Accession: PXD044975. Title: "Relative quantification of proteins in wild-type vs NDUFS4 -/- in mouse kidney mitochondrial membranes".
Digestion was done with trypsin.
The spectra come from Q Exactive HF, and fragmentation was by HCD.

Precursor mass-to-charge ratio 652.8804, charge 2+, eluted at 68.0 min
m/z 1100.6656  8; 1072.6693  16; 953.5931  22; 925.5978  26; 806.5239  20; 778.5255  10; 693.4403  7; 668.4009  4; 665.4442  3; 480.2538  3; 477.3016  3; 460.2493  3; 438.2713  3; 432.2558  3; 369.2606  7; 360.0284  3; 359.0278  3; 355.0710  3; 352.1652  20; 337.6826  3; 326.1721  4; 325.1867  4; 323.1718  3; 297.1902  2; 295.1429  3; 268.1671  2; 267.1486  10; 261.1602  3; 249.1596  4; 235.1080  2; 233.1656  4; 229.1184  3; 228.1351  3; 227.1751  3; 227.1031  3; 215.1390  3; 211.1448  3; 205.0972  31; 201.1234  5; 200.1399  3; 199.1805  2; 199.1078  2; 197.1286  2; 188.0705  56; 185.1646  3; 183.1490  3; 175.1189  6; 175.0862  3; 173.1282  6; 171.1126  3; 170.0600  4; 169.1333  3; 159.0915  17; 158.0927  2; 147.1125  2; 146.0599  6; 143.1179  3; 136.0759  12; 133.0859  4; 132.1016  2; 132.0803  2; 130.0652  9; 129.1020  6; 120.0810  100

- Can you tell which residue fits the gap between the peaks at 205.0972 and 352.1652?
  That is a gap of 147.0680, so it matches phenylalanine (F) (residue mass 147.0684).

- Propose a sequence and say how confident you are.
  VLRPGGLLFFW - confident

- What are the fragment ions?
  immonium F (120.08); int. GL-28 (143.12); immonium W (159.09); int. GL (171.11); a(2) (185.16); int. LL-28 (199.18); y(1) (205.10); int. LL (227.18); int. GGL (228.14); int. LF-28 (233.17); int. LF (261.16); int. FF-28 (267.15); int. FF (295.14); int. PGGL (325.19); y(2) (352.17); b(3) (369.26); int. PGGLL (438.27); b(9)(2+) (477.30); a(7) (665.44); b(7) (693.44); a(8) (778.53); b(8) (806.52); a(9) (925.60); b(9) (953.59); a(10) (1072.67); b(10) (1100.67)

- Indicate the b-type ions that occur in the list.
  b3, b7, b8, b9 and b10.

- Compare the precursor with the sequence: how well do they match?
  The calculated m/z is 652.8793, so the error is +1.6 ppm.

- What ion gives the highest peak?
  That's immonium F at m/z 120.0810, in other words the immonium ion of phenylalanine.

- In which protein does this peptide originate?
  Thiol S-methyltransferase TMT1B (Tmt1b, Q9DD20), residues 163 to 173.